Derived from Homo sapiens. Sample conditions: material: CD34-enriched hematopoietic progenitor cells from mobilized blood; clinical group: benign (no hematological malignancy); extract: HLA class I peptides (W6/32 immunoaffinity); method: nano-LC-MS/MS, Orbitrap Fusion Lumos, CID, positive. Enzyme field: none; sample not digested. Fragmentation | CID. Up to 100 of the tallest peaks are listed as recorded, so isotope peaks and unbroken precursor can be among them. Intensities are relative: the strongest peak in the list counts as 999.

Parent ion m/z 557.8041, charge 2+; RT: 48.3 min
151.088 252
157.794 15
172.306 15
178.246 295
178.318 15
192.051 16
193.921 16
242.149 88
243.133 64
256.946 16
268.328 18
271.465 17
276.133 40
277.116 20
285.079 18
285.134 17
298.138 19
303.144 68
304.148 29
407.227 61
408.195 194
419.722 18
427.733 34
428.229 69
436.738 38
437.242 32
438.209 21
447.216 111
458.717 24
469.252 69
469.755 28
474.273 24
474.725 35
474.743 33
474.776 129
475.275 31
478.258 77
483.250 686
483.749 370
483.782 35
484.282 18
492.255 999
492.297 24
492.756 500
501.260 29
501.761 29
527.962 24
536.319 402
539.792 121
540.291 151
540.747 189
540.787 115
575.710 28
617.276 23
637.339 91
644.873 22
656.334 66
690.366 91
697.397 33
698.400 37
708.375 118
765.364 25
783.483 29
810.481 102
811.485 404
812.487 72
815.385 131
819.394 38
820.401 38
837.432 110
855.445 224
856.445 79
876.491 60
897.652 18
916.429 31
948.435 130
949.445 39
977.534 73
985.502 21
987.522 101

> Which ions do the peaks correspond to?
242.149 is y2-H2O | 243.133 is y2-NH3 | 276.133 is FQ internal | 407.227 is y3 | 428.229 is b7^2+ | 483.250 is b8-H2O^2+ | 483.749 is b8-H2O^2+ isotope | 492.255 is b8^2+ | 492.756 is b8^2+ isotope | 637.339 is b5 | 690.366 is b6-H2O | 708.375 is b6 | 837.432 is b7-H2O | 855.445 is b7 | 856.445 is b7 isotope | 876.491 is y7 | 977.534 is y8

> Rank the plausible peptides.
1) HTRELAFQI (99%)

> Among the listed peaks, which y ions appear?
y3, y7 and y8.